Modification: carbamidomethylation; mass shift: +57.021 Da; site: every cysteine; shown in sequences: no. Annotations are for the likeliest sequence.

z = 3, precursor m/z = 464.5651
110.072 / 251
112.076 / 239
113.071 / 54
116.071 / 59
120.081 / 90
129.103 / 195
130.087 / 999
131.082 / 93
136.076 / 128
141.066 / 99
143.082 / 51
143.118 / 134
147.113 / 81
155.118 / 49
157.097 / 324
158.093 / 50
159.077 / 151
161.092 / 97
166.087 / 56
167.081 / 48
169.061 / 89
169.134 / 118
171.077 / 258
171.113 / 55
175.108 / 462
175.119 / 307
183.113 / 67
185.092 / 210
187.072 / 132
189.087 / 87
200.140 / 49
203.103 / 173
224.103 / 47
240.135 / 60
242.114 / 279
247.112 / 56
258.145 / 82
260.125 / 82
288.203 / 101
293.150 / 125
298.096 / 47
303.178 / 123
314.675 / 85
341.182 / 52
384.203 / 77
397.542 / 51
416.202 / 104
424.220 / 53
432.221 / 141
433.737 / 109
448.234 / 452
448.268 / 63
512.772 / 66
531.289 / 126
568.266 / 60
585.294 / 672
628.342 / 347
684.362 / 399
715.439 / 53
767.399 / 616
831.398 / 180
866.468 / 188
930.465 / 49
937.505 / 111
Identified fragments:
175.12: y1
288.20: y2
448.23: y3
585.29: y4
293.15: y4²⁺
684.36: y5
831.40: y6
416.20: y6²⁺
930.47: y7
203.10: b2
158.09: y1-NH3
568.27: y4-NH3
767.40: y6-CH4SO
384.20: y6-CH4SO²⁺
866.47: y7-CH4SO
937.51: y8-CH4SO
185.09: b2-H2O
175.11: a2
240.14: int SAV-H2O
242.11: int TSA-H2O
258.15: int SAV
260.13: int TSA
110.07: H immonium
Ranked matches:
* TTTSAVM(ox)VHCLR - 99%
Share of listed intensity explained: 49%
Backbone bonds with an ion: 8 of 11
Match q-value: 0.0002
Source protein: Carboxylesterase 1D (Ces1d, Q8VCT4)
Location: 275-286
Taxon: Mus musculus
Observed mass: 1390.673 Da

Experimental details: Taxonomy: Mus musculus. Conditions of this sample: strain: C57BL/6J; material: isolated lung alveolar type 2 cells; genotype: wild type (WT/CreERT). The digestion used trypsin. For these measurements the instrument was Q Exactive HF and fragmentation was done by HCD.